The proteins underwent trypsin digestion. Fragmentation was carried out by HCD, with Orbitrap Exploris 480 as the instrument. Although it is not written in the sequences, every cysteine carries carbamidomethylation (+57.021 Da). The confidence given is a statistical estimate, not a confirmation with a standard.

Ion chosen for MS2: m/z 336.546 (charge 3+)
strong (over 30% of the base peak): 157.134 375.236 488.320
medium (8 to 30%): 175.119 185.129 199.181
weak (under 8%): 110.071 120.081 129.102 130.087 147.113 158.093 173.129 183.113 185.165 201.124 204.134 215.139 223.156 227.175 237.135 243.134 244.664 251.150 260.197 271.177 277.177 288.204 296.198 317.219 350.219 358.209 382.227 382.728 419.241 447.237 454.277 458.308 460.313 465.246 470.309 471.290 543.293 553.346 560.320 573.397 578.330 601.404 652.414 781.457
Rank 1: LIEVVHIGK
P(correct): 90%
Modifications: none | Formula: C47H82N12O12 | Monoisotopic mass: 1006.6175 Da | Cleavages seen: 7 of 8
Fragment assignments: 110.071 [imm H]; 129.102 [y1-H2O]; 130.087 [y1-NH3]; 147.113 [y1]; 199.181 [a2]; 204.134 [y2]; 227.175 [b2]; 277.177 [y5++]; 317.219 [y3]; 382.227 [y7-H2O++]; 454.277 [y4]; 553.346 [y5]; 652.414 [y6]; 781.457 [y7]